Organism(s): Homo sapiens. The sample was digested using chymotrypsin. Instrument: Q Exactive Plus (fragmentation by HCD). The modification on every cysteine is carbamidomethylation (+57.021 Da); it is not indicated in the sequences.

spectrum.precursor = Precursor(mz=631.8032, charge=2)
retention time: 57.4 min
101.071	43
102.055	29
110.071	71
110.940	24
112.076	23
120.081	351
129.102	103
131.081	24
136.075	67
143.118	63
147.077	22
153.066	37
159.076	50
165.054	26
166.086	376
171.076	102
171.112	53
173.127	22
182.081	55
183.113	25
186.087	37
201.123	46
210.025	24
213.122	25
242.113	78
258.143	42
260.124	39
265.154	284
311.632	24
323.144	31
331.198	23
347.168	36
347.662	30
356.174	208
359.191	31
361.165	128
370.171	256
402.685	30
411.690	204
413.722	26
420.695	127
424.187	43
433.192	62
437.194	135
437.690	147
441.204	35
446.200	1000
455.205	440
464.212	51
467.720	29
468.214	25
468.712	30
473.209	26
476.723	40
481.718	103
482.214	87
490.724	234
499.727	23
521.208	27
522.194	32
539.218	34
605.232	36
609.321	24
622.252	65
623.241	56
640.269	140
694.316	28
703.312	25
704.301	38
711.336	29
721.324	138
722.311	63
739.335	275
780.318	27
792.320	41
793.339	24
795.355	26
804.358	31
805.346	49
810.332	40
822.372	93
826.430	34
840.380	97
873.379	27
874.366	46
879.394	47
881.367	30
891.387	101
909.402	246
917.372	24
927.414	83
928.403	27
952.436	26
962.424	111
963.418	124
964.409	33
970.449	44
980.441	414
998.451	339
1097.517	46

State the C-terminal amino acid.
Phenylalanine [F].

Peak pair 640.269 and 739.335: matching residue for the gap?
Between the peaks lies a gap of 99.066, matching valine (V), for which the residue mass is 99.068.

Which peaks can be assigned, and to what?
{"y1": 166.086, "y2": 265.154, "b2": 186.087, "b3": 323.144, "b4": 424.187, "b5": 539.218, "b6": 640.269, "b7": 739.335, "b7²⁺": 370.171, "b8": 840.380, "b8²⁺": 420.695, "b9": 927.414, "b9²⁺": 464.212, "b10": 998.451, "b10²⁺": 499.727, "b11": 1097.517, "b5-H2O": 521.208, "b5-NH3": 522.194, "b6-H2O": 622.252, "b6-NH3": 623.241, "b6-H2O²⁺": 311.632, "b7-H2O": 721.324, "b7-NH3": 722.311, "b7-H2O²⁺": 361.165, "b8-H2O": 822.372, "b8-H2O²⁺": 411.690, "b9-H2O": 909.402, "b9-H2O²⁺": 455.205, "b10-H2O": 980.441, "b10-H2O²⁺": 490.724, "a1": 101.071, "a7": 711.336, "int. SA-CO": 131.081, "int. AV-CO": 143.118, "int. SA": 159.076, "int. AV": 171.112, "int. TV-CO": 173.127, "int. TV-H2O": 183.113, "int. TV": 201.123, "int. TSA-H2O": 242.113, "int. SAV": 258.143, "int. TSA": 260.124, "int. VTSA": 359.191, "imm(H)": 110.071, "imm(F)": 120.081}

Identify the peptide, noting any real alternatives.
#1 QGHTDTVTSAVF (confidence 99%)

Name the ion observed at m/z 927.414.
Peak m/z 927.414 -> b9: the first 9 residues (QGHTDTVTS), charge 1+.

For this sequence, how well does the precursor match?
-1.6 ppm, based on a calculated m/z of 631.8042.

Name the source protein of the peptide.
WD repeat-containing protein 37 (WDR37, Q9Y2I8), residues 364 to 375.

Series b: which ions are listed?
b2, b3, b4, b5, b6, b7, b8, b9, b10 and b11.